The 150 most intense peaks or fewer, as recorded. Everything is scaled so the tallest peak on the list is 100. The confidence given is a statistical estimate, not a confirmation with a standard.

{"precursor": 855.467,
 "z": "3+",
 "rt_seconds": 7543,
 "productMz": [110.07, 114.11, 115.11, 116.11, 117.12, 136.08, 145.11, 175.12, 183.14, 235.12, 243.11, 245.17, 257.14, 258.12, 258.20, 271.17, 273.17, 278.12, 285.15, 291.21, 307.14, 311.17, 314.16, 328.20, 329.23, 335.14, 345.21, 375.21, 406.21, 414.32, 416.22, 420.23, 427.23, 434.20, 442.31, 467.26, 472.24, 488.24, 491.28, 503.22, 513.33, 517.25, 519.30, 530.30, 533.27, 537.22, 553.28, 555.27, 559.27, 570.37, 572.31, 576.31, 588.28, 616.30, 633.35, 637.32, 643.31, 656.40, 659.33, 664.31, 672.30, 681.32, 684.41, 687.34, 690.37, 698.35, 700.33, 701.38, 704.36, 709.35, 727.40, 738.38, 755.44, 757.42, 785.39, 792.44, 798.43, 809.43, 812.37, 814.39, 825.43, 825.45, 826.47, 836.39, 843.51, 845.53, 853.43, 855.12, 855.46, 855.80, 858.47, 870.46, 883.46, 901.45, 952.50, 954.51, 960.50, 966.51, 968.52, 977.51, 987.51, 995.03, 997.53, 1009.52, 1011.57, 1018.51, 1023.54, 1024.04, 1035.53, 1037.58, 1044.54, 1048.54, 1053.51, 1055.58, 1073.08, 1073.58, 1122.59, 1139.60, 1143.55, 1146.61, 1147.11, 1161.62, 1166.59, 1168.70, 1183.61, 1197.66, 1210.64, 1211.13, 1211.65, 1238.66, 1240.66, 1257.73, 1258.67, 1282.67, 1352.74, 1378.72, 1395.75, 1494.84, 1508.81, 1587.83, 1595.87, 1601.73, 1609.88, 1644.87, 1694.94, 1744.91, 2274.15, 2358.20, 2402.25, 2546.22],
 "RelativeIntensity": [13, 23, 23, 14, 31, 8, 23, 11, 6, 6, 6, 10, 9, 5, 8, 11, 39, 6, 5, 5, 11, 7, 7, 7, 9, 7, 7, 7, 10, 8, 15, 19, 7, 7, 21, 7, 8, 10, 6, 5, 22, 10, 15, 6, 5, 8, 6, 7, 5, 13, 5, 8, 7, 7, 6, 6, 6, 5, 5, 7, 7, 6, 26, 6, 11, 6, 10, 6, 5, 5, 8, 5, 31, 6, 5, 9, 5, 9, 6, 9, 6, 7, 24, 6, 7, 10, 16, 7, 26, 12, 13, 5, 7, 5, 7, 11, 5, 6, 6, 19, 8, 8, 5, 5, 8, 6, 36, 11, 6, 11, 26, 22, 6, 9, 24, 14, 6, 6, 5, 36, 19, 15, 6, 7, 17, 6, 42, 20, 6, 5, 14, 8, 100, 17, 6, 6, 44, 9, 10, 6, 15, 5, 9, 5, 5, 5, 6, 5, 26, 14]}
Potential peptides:
1. [+144.1021]-QFVGGGYVTVLVRGETGAVNAAVR 0.99
Share of listed intensity explained: 37%
Backbone bonds with an ion: 14 of 23
Precursor neutral mass: 2563.379 Da
Fragment annotation: 1395.75 is y14-17 | 273.17 is b1 | 1146.61 is y23(2+) | 1023.54 is y21(2+) | 117.12 is tag reporter | 1044.54 is y11 | 1073.08 is y22(2+) | 115.11 is tag reporter | 145.11 is tag ion | 114.11 is tag reporter | 1147.11 is y23(2+)+i | 420.23 is b2 | 1183.61 is y12-17 | 1282.67 is y13-17 | 853.43 is b7 | 1595.87 is y16-17 | 519.30 is b3 | 1073.58 is y22(2+)+i | 116.11 is tag reporter | 858.47 is y9 | 690.37 is b6 | 1024.04 is y21(2+)+i | 245.17 is a1 | 1494.84 is y15-17 | 257.14 is y5-17(2+) | 995.03 is y20(2+) | 987.51 is y10 | 136.08 is Imm-Y | 576.31 is b4 | 328.20 is y3-17 | 952.50 is b8 | 825.43 is a7 | 757.42 is y8 | 633.35 is b5 | 968.52 is b18(2+) | 2274.15 is b22-17 | 1035.53 is b9-18 | 966.51 is y19(2+) | 530.30 is y5 | 836.39 is b7-17 | 1009.52 is b19-17(2+) | 1694.94 is y17-17 | 798.43 is y16-17(2+)

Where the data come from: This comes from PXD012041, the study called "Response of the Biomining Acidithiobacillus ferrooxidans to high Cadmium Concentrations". The biological material was derived from Acidithiobacillus ferrooxidans ATCC 53993. The enzyme used for digestion was trypsin. Instrument | TripleTOF 5600.